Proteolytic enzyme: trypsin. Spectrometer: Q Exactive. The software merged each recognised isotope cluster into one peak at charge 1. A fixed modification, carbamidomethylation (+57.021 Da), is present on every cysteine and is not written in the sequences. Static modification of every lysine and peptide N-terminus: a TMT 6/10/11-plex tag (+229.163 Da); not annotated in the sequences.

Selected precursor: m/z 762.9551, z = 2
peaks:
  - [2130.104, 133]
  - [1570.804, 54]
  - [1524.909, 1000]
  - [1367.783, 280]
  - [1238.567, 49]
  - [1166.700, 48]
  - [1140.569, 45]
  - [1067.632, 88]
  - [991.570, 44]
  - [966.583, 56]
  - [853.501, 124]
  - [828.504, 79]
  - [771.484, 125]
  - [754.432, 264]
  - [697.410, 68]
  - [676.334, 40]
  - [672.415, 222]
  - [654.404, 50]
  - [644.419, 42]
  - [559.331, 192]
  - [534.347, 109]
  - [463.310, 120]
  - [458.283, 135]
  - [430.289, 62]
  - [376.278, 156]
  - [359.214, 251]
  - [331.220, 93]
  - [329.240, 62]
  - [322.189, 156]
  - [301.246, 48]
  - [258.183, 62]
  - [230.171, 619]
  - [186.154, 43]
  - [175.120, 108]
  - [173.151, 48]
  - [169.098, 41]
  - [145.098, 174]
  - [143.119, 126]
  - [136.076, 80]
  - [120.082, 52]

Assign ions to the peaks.
| m/z | ion |
|---|---|
| 136.076 | imm. Y |
| 230.171 | whole tag |
| 331.220 | a1 |
| 359.214 | b1 |
| 376.278 | y1 |
| 430.289 | a2 |
| 458.283 | b2 |
| 463.310 | y2 |
| 534.347 | y3 |
| 559.331 | b3 |
| 644.419 | a4 |
| 654.404 | b4-H2O |
| 672.415 | b4 |
| 697.410 | y4 |
| 754.432 | y5 |
| 771.484 | b5 |
| 828.504 | b6 |
| 853.501 | y6 |
| 966.583 | y7 |
| 991.570 | b7 |
| 1067.632 | y8 |
| 1166.700 | y9 |
| 1524.909 | parent |

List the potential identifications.
EVTLVGYASK [0.99]

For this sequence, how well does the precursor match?
The expected m/z is 762.9555, making the error -0.6 ppm.